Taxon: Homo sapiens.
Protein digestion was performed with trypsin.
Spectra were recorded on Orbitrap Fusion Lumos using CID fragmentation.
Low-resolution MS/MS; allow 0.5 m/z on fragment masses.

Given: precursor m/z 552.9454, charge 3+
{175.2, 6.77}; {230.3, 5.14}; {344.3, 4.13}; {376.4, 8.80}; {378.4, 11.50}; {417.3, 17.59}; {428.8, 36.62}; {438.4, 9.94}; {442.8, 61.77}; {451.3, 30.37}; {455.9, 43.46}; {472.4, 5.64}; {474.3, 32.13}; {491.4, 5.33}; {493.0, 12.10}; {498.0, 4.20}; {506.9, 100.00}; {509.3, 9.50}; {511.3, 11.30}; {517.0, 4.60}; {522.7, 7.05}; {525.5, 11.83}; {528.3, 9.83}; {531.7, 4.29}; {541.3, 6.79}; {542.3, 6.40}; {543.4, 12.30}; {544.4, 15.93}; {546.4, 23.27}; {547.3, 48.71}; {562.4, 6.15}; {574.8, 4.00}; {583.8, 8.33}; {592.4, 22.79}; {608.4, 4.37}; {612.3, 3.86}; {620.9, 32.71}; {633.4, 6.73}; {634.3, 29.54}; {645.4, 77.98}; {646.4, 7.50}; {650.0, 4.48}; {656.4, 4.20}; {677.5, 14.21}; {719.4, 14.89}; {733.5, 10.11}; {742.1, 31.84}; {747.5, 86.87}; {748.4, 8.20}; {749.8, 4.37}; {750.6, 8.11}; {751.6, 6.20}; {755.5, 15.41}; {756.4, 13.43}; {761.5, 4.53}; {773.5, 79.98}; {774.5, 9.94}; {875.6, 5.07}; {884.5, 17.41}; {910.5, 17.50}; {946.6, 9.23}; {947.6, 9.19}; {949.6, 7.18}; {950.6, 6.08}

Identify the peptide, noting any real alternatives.
(tmt)-EDC(cam)IHQVELER
Confidence: very strong, 99%
Could also be: -

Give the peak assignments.
y1	175.2
y6-H2O 2+	378.4
y3	417.3
b5 2+	442.8
y7 2+	455.9
b2	474.3
b6 2+	506.9
y4-H2O	528.3
y4	546.4
y9 2+	592.4
b8 2+	620.9
b3	634.3
y5	645.4
y5 M+1	646.4
y10 2+	650.0
b9 2+	677.5
a4	719.4
b10 2+	742.1
b4	747.5
b4 M+1	748.4
y6-H2O	755.5
y6	773.5
y6 M+1	774.5
b5	884.5
y7	910.5

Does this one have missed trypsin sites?
No.

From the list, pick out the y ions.
y1, y3, y4, y5, y6, y7, y9 and y10.

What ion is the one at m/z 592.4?
The signal at m/z 592.4 is annotated y9 2+: the last 9 residues (CIHQVELER), charge 2+.